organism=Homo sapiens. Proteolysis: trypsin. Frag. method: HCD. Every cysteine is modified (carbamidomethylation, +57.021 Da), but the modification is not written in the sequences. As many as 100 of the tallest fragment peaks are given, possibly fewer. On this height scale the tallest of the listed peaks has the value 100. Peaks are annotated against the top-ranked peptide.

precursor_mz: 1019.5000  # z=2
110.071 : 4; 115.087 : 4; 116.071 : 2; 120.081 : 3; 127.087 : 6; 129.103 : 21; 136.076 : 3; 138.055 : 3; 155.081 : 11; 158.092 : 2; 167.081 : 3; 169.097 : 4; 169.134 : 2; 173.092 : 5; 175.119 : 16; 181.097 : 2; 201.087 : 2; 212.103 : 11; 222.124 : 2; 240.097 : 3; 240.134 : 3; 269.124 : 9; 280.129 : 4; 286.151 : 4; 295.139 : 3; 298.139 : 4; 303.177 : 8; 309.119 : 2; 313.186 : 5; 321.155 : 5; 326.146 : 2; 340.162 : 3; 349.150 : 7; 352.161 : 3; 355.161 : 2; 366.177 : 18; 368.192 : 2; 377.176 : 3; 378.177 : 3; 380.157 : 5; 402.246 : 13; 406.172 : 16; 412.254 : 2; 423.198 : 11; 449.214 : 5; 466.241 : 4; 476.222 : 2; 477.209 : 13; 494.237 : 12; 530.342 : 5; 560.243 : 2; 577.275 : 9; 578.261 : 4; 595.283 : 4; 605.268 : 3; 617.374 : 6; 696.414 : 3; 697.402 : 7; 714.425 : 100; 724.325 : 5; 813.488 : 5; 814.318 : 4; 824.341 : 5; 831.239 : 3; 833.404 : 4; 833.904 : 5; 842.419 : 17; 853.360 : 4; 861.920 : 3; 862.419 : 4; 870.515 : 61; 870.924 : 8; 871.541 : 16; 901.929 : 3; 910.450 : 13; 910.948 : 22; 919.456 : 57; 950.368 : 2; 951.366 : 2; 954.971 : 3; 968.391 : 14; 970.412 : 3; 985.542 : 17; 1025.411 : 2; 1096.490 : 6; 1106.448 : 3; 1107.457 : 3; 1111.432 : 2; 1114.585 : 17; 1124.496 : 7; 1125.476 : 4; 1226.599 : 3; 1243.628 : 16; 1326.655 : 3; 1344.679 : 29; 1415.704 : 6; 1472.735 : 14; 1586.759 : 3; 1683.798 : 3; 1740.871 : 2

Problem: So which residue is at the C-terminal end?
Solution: The residue is arginine (R).

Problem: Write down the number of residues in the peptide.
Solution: A total of 20 residues.

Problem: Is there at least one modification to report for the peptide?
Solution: No, there is none to report.

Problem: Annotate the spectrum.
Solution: 175.12 is y1, 303.18 is y2, 402.25 is y3, 530.34 is y4, 617.37 is y5, 714.43 is y6, 813.49 is y7, 870.52 is y8, 985.54 is y9, 1114.59 is y10, 1243.63 is y11, 1344.68 is y12, 1415.70 is y13, 1472.74 is y14, 1586.76 is y15, 842.42 is y16^2, 1740.87 is y17, 870.92 is y17^2, 919.46 is y18^2, 954.97 is y19^2, 201.09 is b2, 298.14 is b3, 355.16 is b4, 158.09 is y1-17, 286.15 is y2-17, 696.41 is y6-18, 697.40 is y6-17, 1226.60 is y11-17, 1326.66 is y12-18, 833.40 is y16-18^2, 833.90 is y16-17^2, 861.92 is y17-18^2, 862.42 is y17-17^2, 910.45 is y18-18^2, 910.95 is y18-17^2, 280.13 is b3-18, 605.27 is b7-18, 173.09 is a2, 127.09 is internal PG-28, 155.08 is internal PG, 169.10 is internal AP, 212.10 is internal PN, 269.12 is internal GPN, 313.19 is internal PSK, 326.15 is internal GPNG, 340.16 is internal PNGA, 366.18 is internal PGPN, 412.25 is internal VPSK, 423.20 is internal PGPNG, 494.24 is internal PGPNGA

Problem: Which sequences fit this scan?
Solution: EAPGPNGATEEDGVPSKVQR [firm]

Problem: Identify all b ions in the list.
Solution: b2, b3 and b4.